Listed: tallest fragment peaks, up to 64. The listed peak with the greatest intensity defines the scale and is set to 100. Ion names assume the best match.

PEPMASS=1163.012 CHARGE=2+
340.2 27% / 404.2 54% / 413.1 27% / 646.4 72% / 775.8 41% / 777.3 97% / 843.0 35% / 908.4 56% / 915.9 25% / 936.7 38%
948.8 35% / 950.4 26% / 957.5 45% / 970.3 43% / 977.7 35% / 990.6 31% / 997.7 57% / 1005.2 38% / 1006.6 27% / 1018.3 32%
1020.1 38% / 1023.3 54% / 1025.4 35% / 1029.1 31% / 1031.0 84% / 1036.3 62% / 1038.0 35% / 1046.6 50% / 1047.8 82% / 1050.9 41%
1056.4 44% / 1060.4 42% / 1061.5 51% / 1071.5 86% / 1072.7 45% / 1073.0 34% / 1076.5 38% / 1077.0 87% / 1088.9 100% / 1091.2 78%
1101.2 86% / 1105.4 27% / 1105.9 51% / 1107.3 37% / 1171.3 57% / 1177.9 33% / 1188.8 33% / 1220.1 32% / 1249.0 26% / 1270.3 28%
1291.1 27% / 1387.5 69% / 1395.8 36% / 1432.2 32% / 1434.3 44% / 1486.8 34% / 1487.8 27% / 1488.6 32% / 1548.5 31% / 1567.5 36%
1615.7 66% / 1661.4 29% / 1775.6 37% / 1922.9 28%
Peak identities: 404.2 = y3 | 646.4 = y5 | 777.3 = y6 | 908.4 = y7 | 1025.4 = b8 | 1031.0 = y16 2+ | 1071.5 = y8 | 1072.7 = y8 isotope | 1486.8 = y11 | 1487.8 = y11 isotope | 1615.7 = y12
Putative peptide: TYESTQEWTQYMMLEQTR
Certainty: 99%
Modified residues: none; Elemental formula: C100H149N25O35S2; Backbone bonds with an ion: 9 of 17; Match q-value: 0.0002; From protein: Rod cGMP-specific 3',5'-cyclic phosphodiesterase subunit alpha (Pde6a, P27664); Position in protein: 690-707; Taxon: Mus musculus; Precursor neutral mass: 2324.009 Da; Residues the ladder does not order: T1-Y2, E3-Q6, T9-Q10, L14-E15, Q16-R18

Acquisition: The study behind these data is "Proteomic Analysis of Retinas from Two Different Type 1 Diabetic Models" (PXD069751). Sample origin: Mus musculus. Retinas homogenized in Tris with lithium dodecyl sulfate, reduced, alkylated, methanol-precipitated, trypsin digested, HLB cleanup; nanoLC (Aurora C18, 120 min gradient) with DIA on Orbitrap Eclipse, HCD. The sample: material: retina. Protein digestion was performed with trypsin. The instrument in this experiment was Orbitrap Eclipse; ions were fragmented by CID. Fragment masses are of low resolution, good to about 0.5 m/z.